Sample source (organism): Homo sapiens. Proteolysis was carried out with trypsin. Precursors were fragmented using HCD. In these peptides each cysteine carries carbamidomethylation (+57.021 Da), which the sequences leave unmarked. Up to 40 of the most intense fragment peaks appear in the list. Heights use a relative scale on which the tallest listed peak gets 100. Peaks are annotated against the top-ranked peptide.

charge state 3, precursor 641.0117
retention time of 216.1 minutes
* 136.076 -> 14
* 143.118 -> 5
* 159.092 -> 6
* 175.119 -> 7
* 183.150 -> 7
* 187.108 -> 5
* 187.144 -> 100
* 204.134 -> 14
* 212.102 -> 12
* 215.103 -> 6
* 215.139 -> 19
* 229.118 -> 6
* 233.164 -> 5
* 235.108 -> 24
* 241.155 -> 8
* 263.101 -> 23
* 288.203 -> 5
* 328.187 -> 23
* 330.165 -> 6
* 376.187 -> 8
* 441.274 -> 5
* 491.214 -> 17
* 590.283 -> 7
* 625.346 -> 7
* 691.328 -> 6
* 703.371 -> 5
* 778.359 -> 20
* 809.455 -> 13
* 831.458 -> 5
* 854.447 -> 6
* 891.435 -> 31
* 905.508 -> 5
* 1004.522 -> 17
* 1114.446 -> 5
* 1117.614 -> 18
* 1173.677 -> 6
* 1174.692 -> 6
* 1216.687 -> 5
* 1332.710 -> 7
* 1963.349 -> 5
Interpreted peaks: 204.134 is y2 +GK; 691.328 is y6; 778.359 is y7 +S; 891.435 is y8 +L; 1004.522 is y9 +L; 1117.614 is y10 +L; 1216.687 is y11 +V; 215.139 is b2 +TL; 330.165 is b3 +D; 187.108 is y2-NH3; 187.144 is a2; 215.103 is int DV; 229.118 is int LD; 235.108 is int DF-CO; 263.101 is int DF; 328.187 is int IDV; 376.187 is int LDF; 441.274 is int IDVL; 491.214 is int DFID
Sequence: TLDFIDVLLLSKDEDGK
Certainty: 75%
Next best: TLDFIDVLLLSEDKN(+0.98)GK (15%)
The fragments do not clearly separate these candidates.